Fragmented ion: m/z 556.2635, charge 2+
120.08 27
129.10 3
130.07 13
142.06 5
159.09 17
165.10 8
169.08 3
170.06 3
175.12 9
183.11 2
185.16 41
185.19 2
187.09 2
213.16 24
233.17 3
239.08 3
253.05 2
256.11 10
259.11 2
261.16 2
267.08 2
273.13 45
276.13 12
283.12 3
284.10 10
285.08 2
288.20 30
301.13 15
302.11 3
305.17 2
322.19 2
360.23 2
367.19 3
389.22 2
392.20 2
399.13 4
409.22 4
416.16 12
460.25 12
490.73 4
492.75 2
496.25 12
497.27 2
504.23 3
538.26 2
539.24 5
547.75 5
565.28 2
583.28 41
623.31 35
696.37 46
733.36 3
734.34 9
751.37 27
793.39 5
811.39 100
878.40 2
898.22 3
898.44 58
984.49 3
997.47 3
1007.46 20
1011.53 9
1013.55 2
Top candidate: NWDLSSSFR 99%
Theoretical neutral mass: 1110.5094 Da | Error: +2.7 ppm | Explained intensity: 49% | Cleavages seen: 8 of 8 | Observed mass: 1110.512 Da | Stretches of unproven order: none
Fragment annotation: 175.12 -> y1, 322.19 -> y2, 409.22 -> y3, 496.25 -> y4, 583.28 -> y5, 696.37 -> y6, 811.39 -> y7, 997.47 -> y8, 301.13 -> b2, 416.16 -> b3, 392.20 -> y3-NH3, 565.28 -> y5-H2O, 793.39 -> y7-H2O, 490.73 -> y8-NH3²⁺, 283.12 -> b2-H2O, 284.10 -> b2-NH3, 399.13 -> b3-NH3, 273.13 -> a2, 547.75 -> p-NH3²⁺, 302.11 -> internal WD, 120.08 -> imm. F, 159.09 -> imm. W
Likely co-fragmented peptide: VLFQYGDLR/2 at m/z 555.80, with 213.16 -> b2, 288.20 -> y2, 360.23 -> b3, 460.25 -> y4, 623.31 -> y5, 751.37 -> y6, 898.44 -> y7, 1011.53 -> y8

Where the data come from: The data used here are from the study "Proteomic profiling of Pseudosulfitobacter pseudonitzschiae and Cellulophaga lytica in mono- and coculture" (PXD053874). Species listed for the study: Cellulophaga lytica and Pseudosulfitobacter pseudonitzschiae. Experimental condition: material: cells from agar colonies; medium: RMAR agar (1.2% agar). The proteins underwent trypsin digestion. The fragmentation method was HCD, and the measurements were made on Orbitrap Exploris 480.